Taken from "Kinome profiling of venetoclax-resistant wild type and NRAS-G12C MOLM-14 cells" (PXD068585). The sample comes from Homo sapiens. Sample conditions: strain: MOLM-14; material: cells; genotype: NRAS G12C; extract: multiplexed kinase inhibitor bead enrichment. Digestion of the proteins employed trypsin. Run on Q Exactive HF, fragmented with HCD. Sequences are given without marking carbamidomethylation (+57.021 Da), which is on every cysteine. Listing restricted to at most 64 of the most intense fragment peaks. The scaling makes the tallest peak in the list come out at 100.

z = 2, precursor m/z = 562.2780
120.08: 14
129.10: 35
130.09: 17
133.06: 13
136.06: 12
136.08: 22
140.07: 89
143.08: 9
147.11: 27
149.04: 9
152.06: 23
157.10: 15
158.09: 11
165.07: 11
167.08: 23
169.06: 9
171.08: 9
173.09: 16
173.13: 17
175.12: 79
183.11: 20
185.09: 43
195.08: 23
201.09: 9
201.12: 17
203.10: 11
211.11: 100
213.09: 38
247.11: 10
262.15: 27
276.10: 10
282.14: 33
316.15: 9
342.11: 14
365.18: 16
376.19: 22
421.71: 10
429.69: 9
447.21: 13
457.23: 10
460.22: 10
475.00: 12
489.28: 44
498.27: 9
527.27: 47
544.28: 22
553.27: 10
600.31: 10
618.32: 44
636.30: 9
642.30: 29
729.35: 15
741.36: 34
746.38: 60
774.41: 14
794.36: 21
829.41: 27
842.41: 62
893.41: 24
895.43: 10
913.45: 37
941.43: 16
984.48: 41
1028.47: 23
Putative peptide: (+42.01)-PAATVDHSQR (99%)
PTMs: acetylation on the N-terminus
Monoisotopic mass: 1122.5418 Da
Explained intensity: 46%
Bonds covered: 7 of 9
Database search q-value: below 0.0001
Protein match: CCR4-NOT transcription complex subunit 7 (CNOT7, Q9UIV1)
Organism: Homo sapiens
Matched peaks:
b1+ 140.07
int AA 143.08
y1-NH3+ 158.09
int AT 173.09
int TV-CO 173.13
y1+ 175.12
a2+ 183.11
int TV 201.12
b2+ 211.11
b3+ 282.14
int TVD 316.15
b4-H2O+ 365.18
y7++ 421.71
y8++ 457.23
y4+ 527.27
parent-H2O++ 553.27
y5+ 642.30
y6+ 741.36
y7+ 842.41
y8-H2O+ 895.43
y8+ 913.45
y9+ 984.48